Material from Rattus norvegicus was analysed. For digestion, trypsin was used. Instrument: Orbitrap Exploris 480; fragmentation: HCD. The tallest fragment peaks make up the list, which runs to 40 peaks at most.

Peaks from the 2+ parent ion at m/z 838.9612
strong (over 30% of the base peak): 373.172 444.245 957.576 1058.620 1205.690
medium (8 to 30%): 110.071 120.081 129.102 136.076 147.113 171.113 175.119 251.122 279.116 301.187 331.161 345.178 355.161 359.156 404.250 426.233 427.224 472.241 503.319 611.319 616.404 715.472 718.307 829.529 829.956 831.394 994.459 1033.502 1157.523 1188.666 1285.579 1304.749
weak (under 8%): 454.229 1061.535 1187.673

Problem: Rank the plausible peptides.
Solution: LGSDVFTQNVIVGTVK
P(correct): 90%

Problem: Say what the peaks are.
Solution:
ion	m/z
y11	1205.690
y10	1058.620
b4	373.172
y9	957.576
a5	444.245
y4	404.250
y5	503.319
GSDV internal	359.156
y6	616.404
b5	472.241
y12	1304.749
b2	171.113
immonium F	120.081
y1	147.113
b8-NH3	831.394
b4-H2O	355.161
y1-H2O	129.102
y11-NH3	1188.666
prec-H2O++	829.956
y7	715.472
a4	345.178
b5-H2O	454.229
y11-H2O	1187.673
b10	1061.535